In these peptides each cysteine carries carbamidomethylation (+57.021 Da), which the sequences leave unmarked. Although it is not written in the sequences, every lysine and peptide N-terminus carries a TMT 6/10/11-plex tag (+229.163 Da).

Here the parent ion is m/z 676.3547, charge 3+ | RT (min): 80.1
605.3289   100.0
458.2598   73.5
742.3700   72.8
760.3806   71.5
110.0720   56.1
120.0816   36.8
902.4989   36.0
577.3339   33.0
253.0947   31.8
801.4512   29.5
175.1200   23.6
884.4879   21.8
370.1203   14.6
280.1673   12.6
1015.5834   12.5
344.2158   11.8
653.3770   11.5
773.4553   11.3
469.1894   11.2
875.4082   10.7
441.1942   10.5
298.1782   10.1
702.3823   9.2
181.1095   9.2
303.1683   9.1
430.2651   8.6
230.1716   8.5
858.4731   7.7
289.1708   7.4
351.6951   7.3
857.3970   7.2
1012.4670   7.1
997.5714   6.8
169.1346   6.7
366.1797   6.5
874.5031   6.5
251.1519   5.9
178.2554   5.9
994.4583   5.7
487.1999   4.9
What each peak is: 110.0720 H immonium, 120.0816 F immonium, 175.1200 y1, 230.1716 cleaved tag, 251.1519 int. LH, 253.0947 int. HD, 280.1673 int. PVT-H2O, 298.1782 int. PVT, 344.2158 b1, 366.1797 int. LHD, 430.2651 a2, 458.2598 b2, 487.1999 int. P[+15.9949]CNV, 577.3339 a3, 605.3289 b3, 702.3823 b4, 760.3806 y6, 773.4553 a5, 801.4512 b5, 857.3970 y7-H2O, 874.5031 a6, 875.4082 y7, 884.4879 b6-H2O, 902.4989 b6, 994.4583 y8-H2O, 997.5714 b7-H2O, 1012.4670 y8, 1015.5834 b7
ID: NNFPVTLHDP[+15.9949]CNVVR
Confidence: 0.70
Also possible: something unlisted (0.30)

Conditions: The sample analysed here came from Desulfitobacterium hafniense DCB-2. Experimental condition: strain: DCB-2; material: cells; extract: OFF-Gel peptide fraction; fraction: 09. The protease used was trypsin. Note that the data were acquired on Orbitrap Fusion Lumos with HCD fragmentation.